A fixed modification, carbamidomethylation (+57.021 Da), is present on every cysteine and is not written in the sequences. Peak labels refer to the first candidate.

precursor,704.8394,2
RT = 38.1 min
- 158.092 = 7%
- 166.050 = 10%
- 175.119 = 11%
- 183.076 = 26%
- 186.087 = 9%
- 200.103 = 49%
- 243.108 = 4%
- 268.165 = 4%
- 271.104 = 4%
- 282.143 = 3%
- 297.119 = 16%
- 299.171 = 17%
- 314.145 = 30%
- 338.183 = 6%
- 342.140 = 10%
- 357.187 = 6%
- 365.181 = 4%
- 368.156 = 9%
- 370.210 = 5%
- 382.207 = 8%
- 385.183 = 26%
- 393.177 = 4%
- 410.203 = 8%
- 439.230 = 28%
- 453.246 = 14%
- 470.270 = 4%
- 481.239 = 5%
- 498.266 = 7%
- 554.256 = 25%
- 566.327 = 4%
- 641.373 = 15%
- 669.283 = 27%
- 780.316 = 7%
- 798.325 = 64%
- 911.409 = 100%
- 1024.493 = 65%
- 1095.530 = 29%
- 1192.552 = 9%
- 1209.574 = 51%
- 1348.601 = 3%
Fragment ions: 158.09 is y1-NH3, 175.12 is y1, 183.08 is b2-NH3, 186.09 is internal-NA, 200.10 is b2, 243.11 is internal-QN, 297.12 is b3-NH3, 299.17 is internal-NAL, 314.15 is b3, 338.18 is y2, 357.19 is a4, 368.16 is b4-NH3, 385.18 is b4, 439.23 is y3, 470.27 is a5, 481.24 is b5-NH3, 498.27 is b5, 554.26 is y4, 669.28 is y5, 780.32 is y6-H2O, 798.33 is y6, 911.41 is y7, 1024.49 is y8, 1095.53 is y9, 1192.55 is y10-NH3, 1209.57 is y10
Hits:
1) AQNALLEDDTYR [0.99]
Mods: none
Formula: C59H93N17O23
Monoisotopic mass: 1407.6630 Da
Mass error: +0.9 ppm
Backbone bonds with an ion: 10 of 11
Protein match: CMP-N-acetylneuraminate-beta-galactosamide-alpha-2,3-sialyltransferase 1 (ST3GAL1, Q11201)
Position in protein: 88-99
Protein's organism: Homo sapiens
Measured neutral mass: 1407.664 Da
Order not fixed by the main ion series: A1-Q2

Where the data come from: Biological source: Homo sapiens. For these spectra the fragmentation method was HCD.